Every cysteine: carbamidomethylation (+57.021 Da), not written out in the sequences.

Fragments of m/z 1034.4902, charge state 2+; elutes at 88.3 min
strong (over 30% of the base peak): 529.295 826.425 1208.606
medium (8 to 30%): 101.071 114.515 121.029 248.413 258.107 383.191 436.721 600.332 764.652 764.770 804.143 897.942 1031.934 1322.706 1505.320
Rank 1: SDQEGTELPEGVPEAPGIDK, tentative, 60%
Observed mass: 2066.966 Da
Fragment annotation: 101.071 is imm Q, 258.107 is QE internal, 383.191 is PEGV internal, 529.295 is y5, 600.332 is y6, 826.425 is y8, 1208.606 is y12

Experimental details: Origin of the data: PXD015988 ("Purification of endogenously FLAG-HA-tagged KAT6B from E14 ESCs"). The material is from Mus musculus. Protein digestion was performed with trypsin. Acquisition details: instrument Orbitrap Fusion Lumos, fragmentation HCD.